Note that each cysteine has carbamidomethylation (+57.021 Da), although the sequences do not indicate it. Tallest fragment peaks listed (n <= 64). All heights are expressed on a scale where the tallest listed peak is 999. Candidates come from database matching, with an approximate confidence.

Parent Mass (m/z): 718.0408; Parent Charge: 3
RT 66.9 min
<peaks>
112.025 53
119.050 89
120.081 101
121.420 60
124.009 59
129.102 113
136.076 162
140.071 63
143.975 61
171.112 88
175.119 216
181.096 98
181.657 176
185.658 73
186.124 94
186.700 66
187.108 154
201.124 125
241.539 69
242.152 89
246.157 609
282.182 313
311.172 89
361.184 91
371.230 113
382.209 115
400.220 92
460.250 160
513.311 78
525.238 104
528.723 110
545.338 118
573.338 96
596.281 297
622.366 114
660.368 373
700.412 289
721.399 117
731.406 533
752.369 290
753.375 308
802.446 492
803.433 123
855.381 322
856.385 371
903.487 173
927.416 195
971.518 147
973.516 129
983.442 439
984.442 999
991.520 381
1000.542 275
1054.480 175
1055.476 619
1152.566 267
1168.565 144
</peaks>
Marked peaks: 175.12 y1, 246.16 y2, 361.18 y3, 181.10 y3²⁺, 460.25 y4, 573.34 y5, 660.37 y6, 731.41 y7, 802.45 y8, 903.49 y9, 1000.54 y10, 201.12 b2, 513.31 b5, 721.40 b7, 1152.57 b11, 311.17 b3-H2O, 371.23 int ASLV, 400.22 int SQIA
Best match: LSQIAHATESNPTAASLVDAR [secure]
Elemental formula: C90H150N28O33
Error: +4.0 ppm
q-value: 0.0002
Protein: Possible triacylglycerol synthase (Diacylglycerol acyltransferase) (Rv3233c, O05878)
Observed mass: 2151.101 Da

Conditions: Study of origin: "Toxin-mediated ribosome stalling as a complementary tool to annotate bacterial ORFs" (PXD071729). Sample source (organism): Mycobacterium tuberculosis H37Rv. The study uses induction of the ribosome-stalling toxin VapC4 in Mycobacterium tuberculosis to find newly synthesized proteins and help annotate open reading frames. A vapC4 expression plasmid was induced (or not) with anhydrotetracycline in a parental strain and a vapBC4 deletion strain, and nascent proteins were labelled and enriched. Proteolysis was carried out with trypsin. Acquired on Orbitrap Eclipse.